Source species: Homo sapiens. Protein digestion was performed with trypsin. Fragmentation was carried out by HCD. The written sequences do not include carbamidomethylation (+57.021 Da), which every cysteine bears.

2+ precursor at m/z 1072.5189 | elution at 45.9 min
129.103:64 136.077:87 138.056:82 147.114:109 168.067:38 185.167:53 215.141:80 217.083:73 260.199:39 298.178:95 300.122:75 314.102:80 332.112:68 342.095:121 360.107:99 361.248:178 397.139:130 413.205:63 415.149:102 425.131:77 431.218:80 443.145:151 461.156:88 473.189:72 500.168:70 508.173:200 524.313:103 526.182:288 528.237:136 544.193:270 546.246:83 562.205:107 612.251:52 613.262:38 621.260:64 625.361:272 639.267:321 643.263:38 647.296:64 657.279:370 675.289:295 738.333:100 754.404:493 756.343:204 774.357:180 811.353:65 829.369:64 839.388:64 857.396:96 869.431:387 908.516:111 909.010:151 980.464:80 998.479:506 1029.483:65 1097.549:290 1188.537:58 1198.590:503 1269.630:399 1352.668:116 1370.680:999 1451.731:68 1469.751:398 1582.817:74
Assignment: EDDTTLVTATVEN(deam)ETYTLK
Confidence in the match: 0.99
Modified residues: deamidation on N13; Calculated mass: 2143.0056 Da; Precursor error: +8.2 ppm; Intensity explained: 73%; Species: Homo sapiens; Precursor neutral mass: 2143.023 Da; Residues whose order the peaks leave open: E1-D3
Fragment assignments: 147.114 is y1, 260.199 is y2, 361.248 is y3, 524.313 is y4, 625.361 is y5, 754.404 is y6, 869.431 is y7, 998.479 is y8, 1097.549 is y9, 1198.590 is y10, 1269.630 is y11, 1370.680 is y12, 1469.751 is y13, 360.107 is b3, 461.156 is b4, 562.205 is b5, 675.289 is b6, 774.357 is b7, 129.103 is y1-H2O, 980.464 is y8-H2O, 1352.668 is y12-H2O, 1451.731 is y13-H2O, 342.095 is b3-H2O, 443.145 is b4-H2O, 544.193 is b5-H2O, 657.279 is b6-H2O, 756.343 is b7-H2O, 857.396 is b8-H2O, 1029.483 is b10-H2O, 217.083 is a2, 332.112 is a3, 647.296 is a6, 215.141 is int(TL), 431.218 is int(DTTL), 473.189 is int(VEN(deam)E), 136.077 is Imm-Y